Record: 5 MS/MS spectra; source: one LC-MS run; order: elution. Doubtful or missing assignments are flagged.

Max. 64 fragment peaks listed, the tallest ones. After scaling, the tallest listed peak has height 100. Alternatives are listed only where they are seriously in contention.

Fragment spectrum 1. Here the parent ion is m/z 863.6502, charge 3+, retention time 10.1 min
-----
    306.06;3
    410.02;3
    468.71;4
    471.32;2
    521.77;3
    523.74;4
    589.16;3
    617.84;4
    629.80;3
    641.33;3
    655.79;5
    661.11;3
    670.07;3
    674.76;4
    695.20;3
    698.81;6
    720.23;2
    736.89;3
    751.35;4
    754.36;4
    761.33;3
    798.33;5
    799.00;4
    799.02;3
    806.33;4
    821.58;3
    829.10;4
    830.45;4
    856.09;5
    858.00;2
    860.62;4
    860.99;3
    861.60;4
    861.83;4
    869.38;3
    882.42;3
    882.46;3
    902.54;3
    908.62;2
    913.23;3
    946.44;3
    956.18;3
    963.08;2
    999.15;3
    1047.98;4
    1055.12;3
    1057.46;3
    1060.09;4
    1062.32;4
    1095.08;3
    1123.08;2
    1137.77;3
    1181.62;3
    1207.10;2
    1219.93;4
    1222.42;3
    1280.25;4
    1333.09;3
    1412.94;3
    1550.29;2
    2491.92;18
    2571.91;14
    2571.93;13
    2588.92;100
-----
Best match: no reliable match

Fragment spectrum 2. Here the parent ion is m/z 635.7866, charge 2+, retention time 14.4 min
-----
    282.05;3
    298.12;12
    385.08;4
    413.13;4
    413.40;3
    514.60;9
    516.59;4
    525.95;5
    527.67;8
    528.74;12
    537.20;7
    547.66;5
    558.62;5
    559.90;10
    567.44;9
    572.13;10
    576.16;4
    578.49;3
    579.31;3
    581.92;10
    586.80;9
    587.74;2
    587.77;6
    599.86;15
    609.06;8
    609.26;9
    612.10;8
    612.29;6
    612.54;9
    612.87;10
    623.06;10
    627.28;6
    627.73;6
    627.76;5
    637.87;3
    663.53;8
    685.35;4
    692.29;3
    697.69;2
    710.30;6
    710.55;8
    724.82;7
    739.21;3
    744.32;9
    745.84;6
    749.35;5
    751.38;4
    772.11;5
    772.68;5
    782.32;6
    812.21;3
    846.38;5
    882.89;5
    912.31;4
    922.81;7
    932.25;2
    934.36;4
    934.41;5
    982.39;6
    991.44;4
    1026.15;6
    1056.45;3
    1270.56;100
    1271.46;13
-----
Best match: YSDRSSESSPR
Conf.: 40%
Other contenders: another sequence or form, 60%
Peak assignments: b5 (609.26); parent-17^2 (627.28); y7 (749.35); b9-17 (982.39); parent (1270.56)

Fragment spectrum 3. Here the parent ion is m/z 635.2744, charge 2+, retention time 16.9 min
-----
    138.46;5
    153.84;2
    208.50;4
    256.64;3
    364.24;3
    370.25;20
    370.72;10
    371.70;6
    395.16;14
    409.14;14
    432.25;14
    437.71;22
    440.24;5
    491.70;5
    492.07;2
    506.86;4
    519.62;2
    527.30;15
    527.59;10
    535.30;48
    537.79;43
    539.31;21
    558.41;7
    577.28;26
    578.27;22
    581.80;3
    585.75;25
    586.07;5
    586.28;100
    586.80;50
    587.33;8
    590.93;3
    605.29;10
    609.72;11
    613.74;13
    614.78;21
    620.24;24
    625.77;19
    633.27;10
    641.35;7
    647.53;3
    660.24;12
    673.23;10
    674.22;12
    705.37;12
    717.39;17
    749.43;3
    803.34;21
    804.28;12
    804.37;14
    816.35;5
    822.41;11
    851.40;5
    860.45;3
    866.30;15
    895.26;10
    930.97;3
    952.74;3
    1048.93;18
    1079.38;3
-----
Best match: no peptide assigned

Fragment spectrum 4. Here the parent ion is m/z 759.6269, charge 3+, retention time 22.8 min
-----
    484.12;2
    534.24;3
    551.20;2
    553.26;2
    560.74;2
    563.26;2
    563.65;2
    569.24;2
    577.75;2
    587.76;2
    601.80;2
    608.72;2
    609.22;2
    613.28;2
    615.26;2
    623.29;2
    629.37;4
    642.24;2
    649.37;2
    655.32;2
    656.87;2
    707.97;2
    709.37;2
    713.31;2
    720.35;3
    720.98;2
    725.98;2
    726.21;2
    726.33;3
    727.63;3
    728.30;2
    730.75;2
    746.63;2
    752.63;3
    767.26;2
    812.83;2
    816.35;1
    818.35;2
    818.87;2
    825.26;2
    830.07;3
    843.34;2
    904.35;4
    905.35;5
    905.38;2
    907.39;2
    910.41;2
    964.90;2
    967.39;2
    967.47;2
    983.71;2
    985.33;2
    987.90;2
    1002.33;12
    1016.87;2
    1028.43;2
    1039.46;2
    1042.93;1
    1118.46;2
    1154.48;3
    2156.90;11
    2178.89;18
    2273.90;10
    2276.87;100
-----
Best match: unidentified

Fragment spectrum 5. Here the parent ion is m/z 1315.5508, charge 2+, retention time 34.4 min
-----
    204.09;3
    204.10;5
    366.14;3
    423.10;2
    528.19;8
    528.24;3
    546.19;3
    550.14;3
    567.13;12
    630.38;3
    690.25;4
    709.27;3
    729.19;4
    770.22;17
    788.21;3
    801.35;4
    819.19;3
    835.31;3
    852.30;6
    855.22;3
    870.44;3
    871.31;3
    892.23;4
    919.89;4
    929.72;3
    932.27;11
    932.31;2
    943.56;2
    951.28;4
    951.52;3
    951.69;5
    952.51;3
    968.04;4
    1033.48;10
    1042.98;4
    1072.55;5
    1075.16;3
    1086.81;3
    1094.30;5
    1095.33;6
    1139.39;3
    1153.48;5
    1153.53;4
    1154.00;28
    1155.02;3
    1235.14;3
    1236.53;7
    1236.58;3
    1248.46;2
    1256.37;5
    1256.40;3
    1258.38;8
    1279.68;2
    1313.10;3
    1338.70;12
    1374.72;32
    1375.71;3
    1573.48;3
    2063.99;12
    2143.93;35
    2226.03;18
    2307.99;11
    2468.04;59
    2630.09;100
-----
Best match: none found

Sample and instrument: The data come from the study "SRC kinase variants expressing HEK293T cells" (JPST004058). Organism of origin: Homo sapiens. The sample: strain: HEK293T; material: cell lysate; extract: TiO2 phosphopeptide enrichment. Digestion protease: trypsin.